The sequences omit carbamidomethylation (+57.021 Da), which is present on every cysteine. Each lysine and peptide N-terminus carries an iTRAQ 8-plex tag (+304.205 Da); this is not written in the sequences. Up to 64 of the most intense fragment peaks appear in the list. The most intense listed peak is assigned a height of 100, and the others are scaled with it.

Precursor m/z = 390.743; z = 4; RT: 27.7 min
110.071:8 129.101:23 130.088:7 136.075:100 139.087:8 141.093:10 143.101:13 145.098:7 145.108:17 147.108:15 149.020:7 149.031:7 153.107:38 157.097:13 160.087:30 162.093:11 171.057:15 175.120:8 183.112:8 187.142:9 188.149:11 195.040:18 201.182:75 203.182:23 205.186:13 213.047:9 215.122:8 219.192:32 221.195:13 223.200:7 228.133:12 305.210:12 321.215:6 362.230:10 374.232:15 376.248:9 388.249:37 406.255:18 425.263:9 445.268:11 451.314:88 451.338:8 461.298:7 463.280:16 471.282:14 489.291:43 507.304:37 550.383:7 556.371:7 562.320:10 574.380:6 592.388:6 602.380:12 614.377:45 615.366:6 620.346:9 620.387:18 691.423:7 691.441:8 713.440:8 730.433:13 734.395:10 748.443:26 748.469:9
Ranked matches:
#1 TITLNVYK 90%
#2 TTILNVYK 5%
PTMs: only the fixed ones
Chemical formula: C58[13C]14H122N16[15N]2O19
Calculated monoisotopic mass: 1558.9544 Da
Intensity explained: 27%
Species: Mus musculus
Order not shown by the fragments: I2-T3, L4-N5
Fragment ions (best match):
m/z 136.075: immonium Y
m/z 305.210: whole tag
m/z 406.255: b1
m/z 451.314: y1
m/z 592.388: a3
m/z 602.380: b3-H2O
m/z 614.377: y2
m/z 620.387: b3
m/z 713.440: y3

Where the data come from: This one is from Mus musculus. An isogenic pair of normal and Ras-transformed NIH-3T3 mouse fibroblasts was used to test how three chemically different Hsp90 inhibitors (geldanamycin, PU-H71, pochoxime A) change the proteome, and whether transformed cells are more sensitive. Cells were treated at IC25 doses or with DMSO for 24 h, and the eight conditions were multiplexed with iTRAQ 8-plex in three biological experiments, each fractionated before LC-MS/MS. The peptides come from proteins digested with trypsin. Run on TripleTOF 5600.